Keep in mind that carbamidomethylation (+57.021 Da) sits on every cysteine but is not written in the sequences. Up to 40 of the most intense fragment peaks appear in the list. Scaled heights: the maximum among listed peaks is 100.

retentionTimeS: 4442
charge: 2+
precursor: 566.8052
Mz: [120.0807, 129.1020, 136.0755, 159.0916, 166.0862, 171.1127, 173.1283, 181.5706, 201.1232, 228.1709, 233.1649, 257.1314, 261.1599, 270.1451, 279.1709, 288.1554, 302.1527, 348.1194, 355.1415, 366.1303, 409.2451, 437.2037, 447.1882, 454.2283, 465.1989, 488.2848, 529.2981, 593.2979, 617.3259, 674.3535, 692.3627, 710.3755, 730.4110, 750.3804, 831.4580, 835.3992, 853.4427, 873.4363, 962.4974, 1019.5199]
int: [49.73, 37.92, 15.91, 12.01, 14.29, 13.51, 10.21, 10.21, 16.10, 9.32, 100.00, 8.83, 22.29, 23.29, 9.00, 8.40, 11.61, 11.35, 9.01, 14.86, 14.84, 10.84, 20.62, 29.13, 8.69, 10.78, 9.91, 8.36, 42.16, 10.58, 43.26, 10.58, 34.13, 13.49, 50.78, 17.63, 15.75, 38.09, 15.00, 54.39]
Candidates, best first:
- IGMTIEELAR - 99%
Molecular formula: C48H85N13O16S
Calculated mass: 1131.5958 Da
Backbone bonds with an ion: 6 of 9
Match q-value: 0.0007
Cleavage: one end was not made by the enzyme
Order taken from the database: E7-R10
Peak annotations:
488.2848,y4
617.3259,y5
730.4110,y6
831.4580,y7
962.4974,y8
1019.5199,y9
171.1127,b2
302.1527,b3

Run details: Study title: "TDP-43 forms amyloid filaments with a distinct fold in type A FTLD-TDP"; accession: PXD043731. Sample species: Homo sapiens. Proteolytic enzyme: chymotrypsin. Instrument: Orbitrap Eclipse; fragmentation: HCD.